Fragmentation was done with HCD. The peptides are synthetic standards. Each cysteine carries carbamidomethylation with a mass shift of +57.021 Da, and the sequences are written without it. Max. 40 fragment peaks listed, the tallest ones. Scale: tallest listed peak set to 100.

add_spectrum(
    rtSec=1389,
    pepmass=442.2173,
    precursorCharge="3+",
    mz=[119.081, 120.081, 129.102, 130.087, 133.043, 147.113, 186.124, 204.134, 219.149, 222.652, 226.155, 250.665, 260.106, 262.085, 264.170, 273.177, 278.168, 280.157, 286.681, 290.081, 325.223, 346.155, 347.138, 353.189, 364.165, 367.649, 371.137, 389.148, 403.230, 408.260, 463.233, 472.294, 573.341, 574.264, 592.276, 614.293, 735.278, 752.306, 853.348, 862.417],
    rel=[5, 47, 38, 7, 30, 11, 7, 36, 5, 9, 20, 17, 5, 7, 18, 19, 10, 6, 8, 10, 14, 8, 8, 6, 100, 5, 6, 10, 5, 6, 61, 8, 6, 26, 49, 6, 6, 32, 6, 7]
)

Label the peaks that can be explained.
{"120.081": "Imm-F", "129.102": "y1-H2O", "130.087": "y1-NH3", "133.043": "Imm-C(cam)", "147.113": "y1", "186.124": "y2-H2O", "204.134": "y2", "226.155": "b2", "260.106": "int. VC", "262.085": "int. TC", "278.168": "b5-H2O++", "290.081": "int. CE", "325.223": "b3", "346.155": "y3-H2O", "347.138": "y3-NH3", "364.165": "y3", "367.649": "y6-H2O++", "371.137": "int. CEV-H2O", "389.148": "int. CEV", "463.233": "y4", "472.294": "b4", "573.341": "b5", "574.264": "y5-H2O", "592.276": "y5", "614.293": "y10++", "735.278": "y6-NH3", "752.306": "y6", "853.348": "y7", "862.417": "b7"}

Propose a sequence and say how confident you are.
PKVFTCEVCGK
Probability: 99%

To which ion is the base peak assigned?
m/z 364.165 is identified as y3, representing the last 3 residues (CGK), charge 1+.